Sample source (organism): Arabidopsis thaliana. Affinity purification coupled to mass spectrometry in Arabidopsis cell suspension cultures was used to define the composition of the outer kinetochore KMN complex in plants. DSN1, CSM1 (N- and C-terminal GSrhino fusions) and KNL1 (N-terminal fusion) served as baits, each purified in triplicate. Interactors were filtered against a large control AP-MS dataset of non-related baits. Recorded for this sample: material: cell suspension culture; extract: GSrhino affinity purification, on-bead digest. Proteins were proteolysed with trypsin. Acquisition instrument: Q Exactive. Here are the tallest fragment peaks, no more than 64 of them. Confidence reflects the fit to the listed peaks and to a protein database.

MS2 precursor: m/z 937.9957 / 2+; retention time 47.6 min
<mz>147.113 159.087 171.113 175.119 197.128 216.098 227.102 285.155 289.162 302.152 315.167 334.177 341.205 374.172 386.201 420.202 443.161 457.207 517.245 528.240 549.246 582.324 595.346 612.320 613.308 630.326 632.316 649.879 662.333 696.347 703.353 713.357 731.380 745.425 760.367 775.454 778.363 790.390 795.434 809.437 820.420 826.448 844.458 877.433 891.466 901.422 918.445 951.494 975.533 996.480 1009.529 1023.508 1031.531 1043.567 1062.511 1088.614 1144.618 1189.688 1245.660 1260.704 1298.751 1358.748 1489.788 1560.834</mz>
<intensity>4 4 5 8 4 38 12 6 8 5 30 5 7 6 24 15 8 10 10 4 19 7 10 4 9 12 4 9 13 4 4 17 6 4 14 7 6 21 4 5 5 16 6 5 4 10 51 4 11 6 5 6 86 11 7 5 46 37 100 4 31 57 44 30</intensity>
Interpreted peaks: y1 at 175.119 | y2 at 289.162 | y3 at 420.202 | y4 at 549.246 | y5 at 662.333 | y6 at 790.390 | y7 at 918.445 | y8 at 1031.531 | y9 at 1144.618 | y10 at 1245.660 | y11 at 1358.748 | y12 at 1489.788 | y13 at 1560.834 | b2 at 216.098 | b3 at 315.167 | b4 at 386.201 | b5 at 517.245 | b6 at 630.326 | b7 at 731.380 | b8 at 844.458 | y7-NH3 at 901.422 | b6-H2O at 612.320 | b6-NH3 at 613.308 | b7-H2O at 713.357 | b8-H2O at 826.448 | int(VA) at 171.113 | int(NVA) at 285.155 | int(VAM) at 302.152 | int(LEM) at 374.172
Likeliest peptide: TNVAMLTILQQLEMNR
ID confidence: 99%
Formula: C79H139N23O25S2
Explained intensity: 72%
Bonds covered: 14 of 15
Observed mass: 1873.977 Da
Stretches of unproven order: T1-N2